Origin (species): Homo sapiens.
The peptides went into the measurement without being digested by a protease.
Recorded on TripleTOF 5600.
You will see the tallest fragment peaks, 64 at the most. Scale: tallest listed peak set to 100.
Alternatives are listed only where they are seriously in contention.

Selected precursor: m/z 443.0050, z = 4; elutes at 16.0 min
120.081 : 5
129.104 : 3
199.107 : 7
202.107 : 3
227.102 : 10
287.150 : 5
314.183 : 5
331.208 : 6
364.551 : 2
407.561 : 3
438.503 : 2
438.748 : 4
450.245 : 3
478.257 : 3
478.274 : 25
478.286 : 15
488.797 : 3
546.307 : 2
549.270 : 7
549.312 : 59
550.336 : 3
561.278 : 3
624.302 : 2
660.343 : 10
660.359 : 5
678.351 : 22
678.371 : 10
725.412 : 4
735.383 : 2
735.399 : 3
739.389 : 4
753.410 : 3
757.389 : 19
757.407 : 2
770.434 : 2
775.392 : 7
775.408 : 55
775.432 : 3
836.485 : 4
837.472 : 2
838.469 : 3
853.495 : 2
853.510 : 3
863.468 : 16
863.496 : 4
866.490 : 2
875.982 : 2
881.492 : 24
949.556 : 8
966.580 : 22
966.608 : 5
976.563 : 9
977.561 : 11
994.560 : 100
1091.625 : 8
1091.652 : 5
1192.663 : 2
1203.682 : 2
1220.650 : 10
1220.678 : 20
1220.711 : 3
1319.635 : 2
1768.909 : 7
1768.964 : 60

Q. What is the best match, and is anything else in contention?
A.
1. KKYRGFTIPEAFRGV 0.99

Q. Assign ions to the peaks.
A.
120.081 → F immonium
129.104 → b2^2
199.107 → int(PE-CO)
227.102 → int(PE)
314.183 → y3-NH3
331.208 → y3
364.551 → b9^3
407.561 → b10^3
438.503 → precursor-H2O^4
438.748 → precursor-NH3^4
478.274 → y4
488.797 → b8-H2O^2
549.312 → y5
660.343 → y6-H2O
678.351 → y6
757.407 → y7-H2O
775.408 → y7
853.495 → a7
863.496 → b7-H2O
881.492 → b7
976.563 → b8-H2O
977.561 → b8-NH3
1091.625 → b9
1220.678 → b10